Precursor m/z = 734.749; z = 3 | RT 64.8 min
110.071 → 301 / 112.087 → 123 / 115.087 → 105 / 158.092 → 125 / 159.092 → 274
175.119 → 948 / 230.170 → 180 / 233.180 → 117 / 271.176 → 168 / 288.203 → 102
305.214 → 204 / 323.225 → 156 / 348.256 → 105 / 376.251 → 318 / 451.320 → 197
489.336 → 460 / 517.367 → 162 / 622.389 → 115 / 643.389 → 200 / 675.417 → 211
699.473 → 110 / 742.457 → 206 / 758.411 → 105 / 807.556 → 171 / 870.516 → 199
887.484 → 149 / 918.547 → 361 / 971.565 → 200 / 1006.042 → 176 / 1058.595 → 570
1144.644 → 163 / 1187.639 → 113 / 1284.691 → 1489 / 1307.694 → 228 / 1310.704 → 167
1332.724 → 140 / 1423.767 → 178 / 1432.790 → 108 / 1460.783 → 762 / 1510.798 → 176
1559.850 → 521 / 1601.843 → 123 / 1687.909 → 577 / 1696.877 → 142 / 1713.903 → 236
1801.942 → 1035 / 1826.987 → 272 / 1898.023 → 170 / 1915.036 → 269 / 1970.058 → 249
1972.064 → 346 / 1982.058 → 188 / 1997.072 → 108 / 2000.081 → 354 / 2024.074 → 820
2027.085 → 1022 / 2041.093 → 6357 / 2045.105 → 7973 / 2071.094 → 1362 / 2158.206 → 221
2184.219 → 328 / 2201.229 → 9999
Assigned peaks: 1284.691 = y11, 1801.942 = b13, 175.119 = y1, 1460.783 = b10, 1687.909 = b12, 1058.595 = y9, 1559.850 = b11, 489.336 = b2, 918.547 = b5, 376.251 = b1, 159.092 = immonium W, 1826.987 = y15, 1915.036 = b14, 1713.903 = y14, 675.417 = b3, 742.457 = y6, 305.214 = tag ion, 971.565 = y8, 643.389 = y5, 870.516 = y7, 1423.767 = y12-NH3, 1006.042 = b15-NH3^2, 1510.798 = y13-NH3, 1898.023 = b14-NH3, 271.176 = y2-NH3, 1144.644 = b7, 1696.877 = y14-NH3, 1332.724 = b9, 158.092 = y1-NH3, 112.087 = immonium R-NH3, 1187.639 = y10, 1432.790 = a10, 348.256 = a1, 288.203 = y2
ID: [+304.2071]-AIWSRPESTQVQNILR
Certainty: confident, 99%
Formula: C91[13C]7H161N27[15N]2O28
Share of listed intensity explained: 26%
Bonds covered: 14 of 15
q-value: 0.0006
Protein: Geranylgeranyl pyrophosphate synthase (Ggps1, Q6F596)
Position in protein: 220-235
Precursor neutral mass: 2201.225 Da
Order not fixed by the main ion series: S4-R5

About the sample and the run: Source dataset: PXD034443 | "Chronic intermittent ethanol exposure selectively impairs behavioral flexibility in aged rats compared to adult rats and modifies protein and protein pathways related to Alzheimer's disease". The sample analysed here came from Rattus norvegicus. The sample: material: hippocampus; time: aged (70 weeks old at start); tmt mix: ethanol gavage and water gavage rats; fraction: 12. Proteins were digested with trypsin. Run on Q Exactive HF.